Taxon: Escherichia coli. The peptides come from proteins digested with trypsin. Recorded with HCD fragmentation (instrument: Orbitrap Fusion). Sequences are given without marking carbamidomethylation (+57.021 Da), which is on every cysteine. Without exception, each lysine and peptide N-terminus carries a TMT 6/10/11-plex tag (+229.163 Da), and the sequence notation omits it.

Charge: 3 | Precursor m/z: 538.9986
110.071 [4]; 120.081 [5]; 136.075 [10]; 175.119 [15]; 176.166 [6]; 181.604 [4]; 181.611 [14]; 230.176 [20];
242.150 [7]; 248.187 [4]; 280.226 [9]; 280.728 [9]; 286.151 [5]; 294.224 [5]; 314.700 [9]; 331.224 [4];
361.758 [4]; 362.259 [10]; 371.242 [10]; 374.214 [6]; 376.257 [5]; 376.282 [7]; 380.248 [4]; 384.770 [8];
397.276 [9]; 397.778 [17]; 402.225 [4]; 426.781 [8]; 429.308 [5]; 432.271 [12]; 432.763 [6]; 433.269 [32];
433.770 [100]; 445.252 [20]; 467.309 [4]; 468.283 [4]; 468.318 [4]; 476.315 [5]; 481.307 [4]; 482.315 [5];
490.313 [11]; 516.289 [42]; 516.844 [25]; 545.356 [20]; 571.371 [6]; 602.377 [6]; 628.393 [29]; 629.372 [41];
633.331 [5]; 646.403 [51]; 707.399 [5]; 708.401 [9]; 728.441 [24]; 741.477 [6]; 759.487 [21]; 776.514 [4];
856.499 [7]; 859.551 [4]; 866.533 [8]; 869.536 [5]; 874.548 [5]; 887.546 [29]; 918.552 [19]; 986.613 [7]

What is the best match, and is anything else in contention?
TTLTLQVIAAAQR [0.99]

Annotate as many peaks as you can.
175.119  y1 +R
374.214  y3 +AQ
445.252  y4 +A
516.289  y5 +A
629.372  y6 +I
728.441  y7 +V
856.499  y8 +Q
331.224  b1 +T
432.271  b2 +T
545.356  b3 +L
646.403  b4 +T
759.487  b5 +L
887.546  b6 +Q
986.613  b7 +V
286.151  y2-17
628.393  b4-18
741.477  b5-18
869.536  b6-18
859.551  a6
242.150  int(LQ)

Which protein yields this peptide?
Protein RecA (recA, P0A7G8), residues 74 to 86.

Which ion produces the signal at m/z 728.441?
At m/z 728.441 the ion is y7, which denotes the last 7 residues (VIAAAQR), charge 1+.

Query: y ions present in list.
y1, y3, y4, y5, y6, y7 and y8.